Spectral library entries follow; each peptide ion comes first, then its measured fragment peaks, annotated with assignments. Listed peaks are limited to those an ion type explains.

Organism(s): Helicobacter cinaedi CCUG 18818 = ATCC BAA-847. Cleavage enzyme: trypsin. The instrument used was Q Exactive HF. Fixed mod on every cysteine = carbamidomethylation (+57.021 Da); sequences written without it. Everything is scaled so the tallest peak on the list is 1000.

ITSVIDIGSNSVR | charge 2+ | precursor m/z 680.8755
(159.113 168) internal SV-CO
(175.120 185) y1
(185.166 38) internal VI-CO
(187.108 110) internal SV
(187.144 281) a2
(197.129 174) b2-H2O
(201.123 70) internal ID-CO
(213.161 33) internal VI
(215.139 239) b2
(229.118 46) internal ID
(258.146 35) internal IGS
(270.145 124) internal TSV-H2O
(284.160 466) b3-H2O
(288.156 83) internal TSV
(302.171 58) b3
(361.220 37) y3
(373.244 88) a4
(383.229 177) b4-H2O
(401.239 85) b4
(415.218 62) internal SVID
(475.266 41) y4
(562.295 103) y5
(602.293 40) y6-NH3
(619.316 748) y6
(732.399 746) y7
(847.427 1000) y8
(960.511 855) y9
(1059.581 157) y10
(1146.612 565) y11
(1247.666 119) y12
Confidence: 0.99